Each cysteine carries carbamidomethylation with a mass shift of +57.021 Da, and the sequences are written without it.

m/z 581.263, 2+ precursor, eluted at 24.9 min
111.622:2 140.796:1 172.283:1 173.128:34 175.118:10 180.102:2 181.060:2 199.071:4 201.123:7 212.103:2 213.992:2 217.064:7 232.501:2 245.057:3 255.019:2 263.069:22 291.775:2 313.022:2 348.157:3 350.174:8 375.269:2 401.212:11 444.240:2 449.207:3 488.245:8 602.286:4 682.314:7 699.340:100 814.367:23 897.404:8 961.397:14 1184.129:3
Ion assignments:
y1 175.118
y3 401.212
y4 488.245
y5 602.286
y6 699.340
y6++ 350.174
y7 814.367
y8 961.397
b2 201.123
b3 348.157
y6-NH3 682.314
y8-CH4SO 897.404
a2 173.128
internal PN 212.103
internal M(ox)D 263.069
Peptide: SLM(ox)DPNSPER - firm, 99%
Chemical formula: C46H76N14O19S; Explained intensity: 86%; Neutral mass: 1160.511 Da

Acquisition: The analysed material came from Homo sapiens. Fragment ions were generated by HCD.